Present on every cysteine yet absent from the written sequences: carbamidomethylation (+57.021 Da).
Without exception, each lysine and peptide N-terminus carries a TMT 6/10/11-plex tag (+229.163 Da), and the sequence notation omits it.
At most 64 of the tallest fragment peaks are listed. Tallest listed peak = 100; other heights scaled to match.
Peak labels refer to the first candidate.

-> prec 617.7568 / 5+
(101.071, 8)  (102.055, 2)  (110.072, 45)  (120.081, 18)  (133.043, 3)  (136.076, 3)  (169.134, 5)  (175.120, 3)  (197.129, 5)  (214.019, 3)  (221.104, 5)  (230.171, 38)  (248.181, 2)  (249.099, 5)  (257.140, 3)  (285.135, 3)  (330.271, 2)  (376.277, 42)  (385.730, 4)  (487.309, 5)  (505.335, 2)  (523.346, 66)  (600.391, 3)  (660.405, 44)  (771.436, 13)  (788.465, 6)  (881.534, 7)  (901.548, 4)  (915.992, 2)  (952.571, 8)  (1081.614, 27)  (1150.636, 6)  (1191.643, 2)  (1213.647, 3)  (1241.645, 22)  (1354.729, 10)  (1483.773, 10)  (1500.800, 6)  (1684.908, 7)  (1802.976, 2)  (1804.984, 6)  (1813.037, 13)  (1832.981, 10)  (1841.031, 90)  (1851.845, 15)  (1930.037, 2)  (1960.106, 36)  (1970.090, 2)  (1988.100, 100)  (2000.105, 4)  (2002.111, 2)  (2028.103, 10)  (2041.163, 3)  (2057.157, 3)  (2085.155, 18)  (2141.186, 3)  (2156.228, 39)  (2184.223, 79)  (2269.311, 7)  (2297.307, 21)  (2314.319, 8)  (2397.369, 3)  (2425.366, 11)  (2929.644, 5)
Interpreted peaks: 101.071 -> Q immonium | 102.055 -> E immonium | 110.072 -> H immonium | 120.081 -> F immonium | 133.043 -> C(cam) immonium | 136.076 -> Y immonium | 169.134 -> internal PV-CO | 197.129 -> internal PV | 230.171 -> whole tag | 257.140 -> internal HF-CO | 285.135 -> internal HF | 376.277 -> y1 | 487.309 -> internal EK | 505.335 -> y2-H2O | 523.346 -> y2 | 600.391 -> internal LEK | 660.405 -> y3 | 771.436 -> y4-NH3 | 788.465 -> y4 | 881.534 -> b3 | 901.548 -> y5 | 952.571 -> b4 | 1081.614 -> b5 | 1213.647 -> a6 | 1241.645 -> b6 | 1354.729 -> b7 | 1483.773 -> b8 | 1813.037 -> a9 | 1841.031 -> b9 | 1960.106 -> a10 | 1970.090 -> b10-H2O | 1988.100 -> b10 | 2057.157 -> a11 | 2085.155 -> b11 | 2156.228 -> a12 | 2184.223 -> b12 | 2269.311 -> a13 | 2297.307 -> b13 | 2397.369 -> a14 | 2425.366 -> b14
Suggested sequence: MYKAECLEKFPVIQHFK (99%)
Elemental formula: C133[13C]16H234N28[15N]4O33S2; Explained intensity: 88%; Cleavages seen: 14 of 16; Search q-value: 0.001; Protein: Serine/threonine-protein phosphatase 2A activator (PTPA, Q15257); Protein positions: 329-345; Protein's organism: Homo sapiens; Order not fixed by the main ion series: M1-K3

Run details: The sample was taken from Homo sapiens. Experimental condition: strain: iPSC line with NKX2-1 GFP and SFTPC tdTomato reporters; material: iPSC-derived alveolar epithelial type 2 cells; genotype: doxycycline-inducible KRAS G12D in AAVS1; extract: whole proteome; tmt mix: doxycycline vs vehicle. Cleaved with trypsin. The instrument used was Q Exactive HF-X. Fragment peaks have been charge-reduced to 1+ wherever their charge could be determined.